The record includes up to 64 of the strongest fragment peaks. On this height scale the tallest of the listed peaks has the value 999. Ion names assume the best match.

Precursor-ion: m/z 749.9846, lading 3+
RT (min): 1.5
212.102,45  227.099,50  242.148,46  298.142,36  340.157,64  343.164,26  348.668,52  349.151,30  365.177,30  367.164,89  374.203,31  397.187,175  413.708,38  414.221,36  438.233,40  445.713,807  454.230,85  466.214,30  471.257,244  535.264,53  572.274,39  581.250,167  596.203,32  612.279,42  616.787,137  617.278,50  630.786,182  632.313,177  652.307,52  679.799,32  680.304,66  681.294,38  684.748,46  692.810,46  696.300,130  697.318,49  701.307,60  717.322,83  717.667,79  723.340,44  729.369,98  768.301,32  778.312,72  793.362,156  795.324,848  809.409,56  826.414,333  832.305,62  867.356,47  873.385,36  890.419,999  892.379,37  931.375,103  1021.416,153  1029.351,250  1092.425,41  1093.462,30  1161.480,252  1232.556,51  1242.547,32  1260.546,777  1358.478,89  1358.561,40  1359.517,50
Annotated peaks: 696.300: y5, 793.362: y6, 397.187: y6^2+, 890.419: y7, 445.713: y7^2+, 680.304: b6, 795.324: b7, 892.379: b8, 1021.416: b9, 535.264: y4-CH4SO, 632.313: y5-CH4SO, 729.369: y6-CH4SO, 873.385: y7-NH3, 778.312: b7-NH3, 1161.480: b11-H3PO4, 581.250: b11-H3PO4^2+, 1260.546: b12-H3PO4, 630.786: b12-H3PO4^2+, 768.301: b14-NH3^2+, 652.307: a6, 717.322: p-H3PO4^3+, 298.142: internal PEA
Peptide matches:
1) RADSSYDPEAS(ph)VPPPM(ox)YNR [strong, 90%]
Elemental formula: C92H139N26O36PS; Theoretical neutral mass: 2246.9304 Da; Mass error: +0.7 ppm; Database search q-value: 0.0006; Residues whose order the peaks leave open: R1-Y6, A10-V12, P15-R19

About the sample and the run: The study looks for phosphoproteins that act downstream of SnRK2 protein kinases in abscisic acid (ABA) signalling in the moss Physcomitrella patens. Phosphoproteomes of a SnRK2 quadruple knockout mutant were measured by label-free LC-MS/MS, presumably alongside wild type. Proteins were digested with trypsin. The instrument was TripleTOF 5600.